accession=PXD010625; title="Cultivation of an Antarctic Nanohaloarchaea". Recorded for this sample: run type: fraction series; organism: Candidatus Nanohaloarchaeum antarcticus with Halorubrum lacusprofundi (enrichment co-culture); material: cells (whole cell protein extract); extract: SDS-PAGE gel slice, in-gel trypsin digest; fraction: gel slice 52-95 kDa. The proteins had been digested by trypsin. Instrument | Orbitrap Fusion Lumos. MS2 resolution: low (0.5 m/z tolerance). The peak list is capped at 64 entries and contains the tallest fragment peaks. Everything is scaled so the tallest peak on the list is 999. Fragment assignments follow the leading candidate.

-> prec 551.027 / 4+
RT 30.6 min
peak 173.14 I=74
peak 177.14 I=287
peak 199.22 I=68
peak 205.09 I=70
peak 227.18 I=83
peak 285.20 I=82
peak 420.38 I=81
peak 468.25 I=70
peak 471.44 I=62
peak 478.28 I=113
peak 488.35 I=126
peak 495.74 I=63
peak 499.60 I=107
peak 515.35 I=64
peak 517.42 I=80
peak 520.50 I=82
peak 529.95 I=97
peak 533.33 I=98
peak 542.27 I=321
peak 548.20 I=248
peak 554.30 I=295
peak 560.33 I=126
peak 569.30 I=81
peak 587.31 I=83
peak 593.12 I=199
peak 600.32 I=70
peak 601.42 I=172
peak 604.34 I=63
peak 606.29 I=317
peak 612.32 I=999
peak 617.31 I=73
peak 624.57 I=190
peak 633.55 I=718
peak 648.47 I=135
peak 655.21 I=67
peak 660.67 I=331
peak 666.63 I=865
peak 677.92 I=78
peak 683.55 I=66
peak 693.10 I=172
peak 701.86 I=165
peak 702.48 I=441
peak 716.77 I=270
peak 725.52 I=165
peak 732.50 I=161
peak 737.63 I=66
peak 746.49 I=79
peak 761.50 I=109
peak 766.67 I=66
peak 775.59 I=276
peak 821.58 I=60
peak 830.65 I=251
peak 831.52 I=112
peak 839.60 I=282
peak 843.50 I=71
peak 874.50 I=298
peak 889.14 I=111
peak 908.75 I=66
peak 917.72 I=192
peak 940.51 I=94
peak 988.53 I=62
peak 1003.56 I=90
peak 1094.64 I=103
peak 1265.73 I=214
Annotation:
488.35  y(4)
601.42  y(5) +L
702.48  y(6) +T
420.38  y(7)++ +H
940.51  y(8) +T
520.50  y(9)++ +V
1265.73  y(11) +PE
633.55  y(11)++
701.86  y(12)++ +H
775.59  y(13)++ +F
560.33  y(14)+++ +Q
889.14  y(15)++ +V
593.12  y(15)+++
917.72  y(16)++ +G
612.32  y(16)+++
666.63  y(17)+++ +Y
205.09  b(2) +GF
285.20  y(2)-H2O
821.58  y(7)-H2O
693.10  y(12)-H2O++
766.67  y(13)-H2O++
830.65  y(14)-H2O++
606.29  y(16)-H2O+++
660.67  y(17)-H2O+++
177.14  a(2)
517.42  b(9)++ or y(13)+++
839.60  y(7) or y(14)++
Candidate: GFYGVQFHPEVTHTLQGQR 0.99
Mods: none
Molecular formula: C100H145N29O28
Theoretical neutral mass: 2200.0814 Da
Cleavages seen: 13 of 18
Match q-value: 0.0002
Neutral mass: 2200.079 Da
Residues the ladder does not order: G1-F2, P9-E10, Q16-R19